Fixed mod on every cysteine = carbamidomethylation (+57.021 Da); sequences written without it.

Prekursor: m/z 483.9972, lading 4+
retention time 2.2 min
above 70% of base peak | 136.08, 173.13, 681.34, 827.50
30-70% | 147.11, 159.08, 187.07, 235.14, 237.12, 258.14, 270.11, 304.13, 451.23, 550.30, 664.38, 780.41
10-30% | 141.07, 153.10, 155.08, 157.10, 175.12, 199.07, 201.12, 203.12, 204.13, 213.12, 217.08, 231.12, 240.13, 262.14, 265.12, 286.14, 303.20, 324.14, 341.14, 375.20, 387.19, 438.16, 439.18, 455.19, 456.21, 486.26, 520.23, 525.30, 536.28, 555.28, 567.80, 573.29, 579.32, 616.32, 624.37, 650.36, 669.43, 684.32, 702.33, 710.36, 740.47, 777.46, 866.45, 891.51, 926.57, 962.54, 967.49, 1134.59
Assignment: KEEVSEPGDANIFRVDK [very strong, 99%]
Modified residues: none; Molecular formula: C83H133N23O30; Calculated mass: 1931.9589 Da; Precursor error: +0.4 ppm; Matched intensity: 27%; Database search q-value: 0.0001; Protein: Transcriptional regulatory protein ArsR (arsR, O24973); Protein positions: 122-138; Observed mass: 1931.960 Da; Residues whose order the peaks leave open: K1-E2, G8-D9, F13-V15
Fragment annotation:
y(1) 147.11
y(2) 262.14
y(5) 664.38
y(6) 777.46
y(7) 891.51
y(8) 962.54
y(10) 1134.59
y(10)(2+) 567.80
y(11)(2+) 616.32
b(2) 258.14
b(3) 387.19
b(4) 486.26
b(5) 573.29
b(6) 702.33
b(2)-H2O 240.13
b(5)-H2O 555.28
b(6)-H2O 684.32
int. PGD 270.11
int. PGDA 341.14
int. NIF 375.20
int. PGDAN 455.19

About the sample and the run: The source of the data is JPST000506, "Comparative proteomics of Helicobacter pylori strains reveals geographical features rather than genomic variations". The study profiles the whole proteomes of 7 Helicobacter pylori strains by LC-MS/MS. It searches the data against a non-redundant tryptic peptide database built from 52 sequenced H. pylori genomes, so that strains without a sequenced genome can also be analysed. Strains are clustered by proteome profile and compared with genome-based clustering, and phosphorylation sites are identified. Recorded for this sample: organism: Helicobacter pylori. Proteins were cut into peptides with trypsin.